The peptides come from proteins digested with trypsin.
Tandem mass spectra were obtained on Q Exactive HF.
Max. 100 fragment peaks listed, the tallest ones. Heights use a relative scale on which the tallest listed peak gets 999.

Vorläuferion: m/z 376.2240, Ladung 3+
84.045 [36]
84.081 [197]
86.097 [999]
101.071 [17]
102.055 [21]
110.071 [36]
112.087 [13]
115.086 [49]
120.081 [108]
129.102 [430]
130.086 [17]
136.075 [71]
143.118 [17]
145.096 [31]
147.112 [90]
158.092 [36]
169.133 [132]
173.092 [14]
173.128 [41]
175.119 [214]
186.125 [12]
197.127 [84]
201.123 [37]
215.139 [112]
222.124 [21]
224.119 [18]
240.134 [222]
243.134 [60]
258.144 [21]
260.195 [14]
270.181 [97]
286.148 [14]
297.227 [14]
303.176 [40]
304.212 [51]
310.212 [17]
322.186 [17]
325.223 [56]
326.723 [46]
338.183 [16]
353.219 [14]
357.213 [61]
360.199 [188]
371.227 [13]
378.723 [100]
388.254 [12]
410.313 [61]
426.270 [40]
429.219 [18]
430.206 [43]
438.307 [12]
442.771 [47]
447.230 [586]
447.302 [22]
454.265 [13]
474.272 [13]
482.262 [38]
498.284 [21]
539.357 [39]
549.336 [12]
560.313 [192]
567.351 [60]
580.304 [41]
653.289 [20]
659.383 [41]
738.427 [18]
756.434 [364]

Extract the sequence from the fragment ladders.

The precursor ion at m/z 376.2240 carries charge 3+, so its neutral mass is 1125.650 Da.

The y series goes from the C-terminus, and its starting value is water plus a proton (19.018):
y1 175.119: +156.101 = R
y2 303.176: +128.057 = Q
y3 360.199: +57.023 = G
y4 447.230: +87.031 = S
y5 560.313: +113.083 = L/I
y6 659.383: +99.070 = V
y7 756.434: +97.051 = P
Last y ion to MH+: 370.22 = a gap, left open

In the b series, reading runs from the N-terminus and begins at a proton (1.007):
b2 243.134: +242.127 = a gap that may be E + L/I, or K + N (this step gives no order)
b3 371.227: +128.093 = K
b5 567.351: +196.124 = a gap that may be P + V (this step gives no order)

Partial sequence: <gap 242.127>KPVLSGQR. Read L as L or I.

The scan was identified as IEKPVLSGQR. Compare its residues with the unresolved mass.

242.127 = IE (calculated 242.127)
Its calculated mass is 1125.651 Da, and the precursor gives 1125.650.

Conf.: 99%
Annotated peaks: 86.097 is imm. L/I | 447.230 is y(4) | 756.434 is y(7) | 240.134 is internal EK-18 | 175.119 is y(1) | 84.081 is imm. K-17 | 560.313 is y(5) | 360.199 is y(3) | 169.133 is internal PV-28 | 215.139 is a(2) | 378.723 is y(7)^2 | 197.127 is internal PV | 357.213 is internal VLSG | 567.351 is b(5) | 243.134 is b(2) | 325.223 is internal KPV | 442.771 is y(8)^2 | 430.206 is y(4)-17 | 173.128 is internal LS-28 | 659.383 is y(6) | 303.176 is y(2) | 539.357 is a(5) | 201.123 is internal LS | 84.045 is imm. E-18 | 158.092 is y(1)-17 | 258.144 is internal EK | 498.284 is y(9)-18^2 | 102.055 is imm. E | 738.427 is y(7)-18 | 429.219 is y(4)-18 | 224.119 is y(4)^2 | 101.071 is imm. Q | 310.212 is internal PVL | 286.148 is y(2)-17 | 353.219 is b(3)-18 | 371.227 is b(3) | 112.087 is imm. R-17 | 454.265 is internal EKPV | 549.336 is b(5)-18 | 438.307 is internal KPVL